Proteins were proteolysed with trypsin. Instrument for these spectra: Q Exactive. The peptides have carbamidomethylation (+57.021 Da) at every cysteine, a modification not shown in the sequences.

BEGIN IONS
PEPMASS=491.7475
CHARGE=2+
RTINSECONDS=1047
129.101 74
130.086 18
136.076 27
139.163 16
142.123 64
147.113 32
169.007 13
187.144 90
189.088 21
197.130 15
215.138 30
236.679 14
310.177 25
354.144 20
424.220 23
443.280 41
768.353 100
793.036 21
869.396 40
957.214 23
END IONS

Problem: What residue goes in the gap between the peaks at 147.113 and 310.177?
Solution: They sit 163.064 apart, and that matches tyrosine (Y) (residue mass 163.063).

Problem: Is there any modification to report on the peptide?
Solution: None to report.

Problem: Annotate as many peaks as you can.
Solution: 129.101 -> y_1-H2O | 130.086 -> y_1-NH3 | 136.076 -> immonium Y | 147.113 -> y_1 | 187.144 -> a_2 | 189.088 -> int(TS) | 197.130 -> b_2-H2O | 215.138 -> b_2 | 310.177 -> y_2 | 424.220 -> y_3 | 768.353 -> y_6 | 869.396 -> y_7

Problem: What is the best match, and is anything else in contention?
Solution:
- ITSEQNYK - 0.99